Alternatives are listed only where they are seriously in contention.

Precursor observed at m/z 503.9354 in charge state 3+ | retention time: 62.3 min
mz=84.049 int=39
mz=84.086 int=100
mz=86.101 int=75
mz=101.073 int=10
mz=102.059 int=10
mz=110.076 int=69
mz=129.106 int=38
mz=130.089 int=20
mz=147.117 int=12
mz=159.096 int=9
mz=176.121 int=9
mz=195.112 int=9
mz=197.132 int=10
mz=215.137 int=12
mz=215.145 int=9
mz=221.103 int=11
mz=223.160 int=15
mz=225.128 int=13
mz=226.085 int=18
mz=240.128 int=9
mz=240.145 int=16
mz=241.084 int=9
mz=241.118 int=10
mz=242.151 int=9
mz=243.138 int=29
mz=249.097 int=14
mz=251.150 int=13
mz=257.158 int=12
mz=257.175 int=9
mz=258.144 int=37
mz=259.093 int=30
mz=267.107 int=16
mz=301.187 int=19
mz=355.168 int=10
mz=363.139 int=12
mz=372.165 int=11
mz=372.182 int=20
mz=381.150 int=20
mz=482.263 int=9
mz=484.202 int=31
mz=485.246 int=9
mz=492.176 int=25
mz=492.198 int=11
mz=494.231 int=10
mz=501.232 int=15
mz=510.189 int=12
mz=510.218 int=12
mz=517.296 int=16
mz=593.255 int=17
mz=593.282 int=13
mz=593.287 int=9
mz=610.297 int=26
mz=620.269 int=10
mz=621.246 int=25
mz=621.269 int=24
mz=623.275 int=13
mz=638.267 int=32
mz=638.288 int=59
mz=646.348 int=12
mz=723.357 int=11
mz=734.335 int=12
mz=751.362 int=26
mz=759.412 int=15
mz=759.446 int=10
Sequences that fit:
#1 KENEHIIEELQK | firm
Elemental formula: C65H108N18O23; Error: +0.6 ppm; Bond coverage: 7 of 11; Neutral mass: 1508.784 Da
What each peak is: 130.09 (y1-NH3) | 241.12 (b2-NH3) | 257.16 (y2-H2O) | 258.14 (b2) | 355.17 (b3-NH3) | 363.14 (int(NEH-H2O)) | 372.18 (b3) | 381.15 (int(NEH)) | 484.20 (b4-NH3) | 494.23 (int(NEHI)) | 501.23 (b4) | 510.19 (int(ENEH)) | 517.30 (y4) | 610.30 (a5) | 620.27 (b5-H2O) | 621.27 (b5-NH3) | 638.29 (b5) | 646.35 (y5) | 734.34 (b6-NH3) | 751.36 (b6) | 759.41 (y6)

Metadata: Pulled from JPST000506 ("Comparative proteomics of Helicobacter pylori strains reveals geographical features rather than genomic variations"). Sample conditions: organism: Helicobacter pylori. Peptides were produced with trypsin as the protease.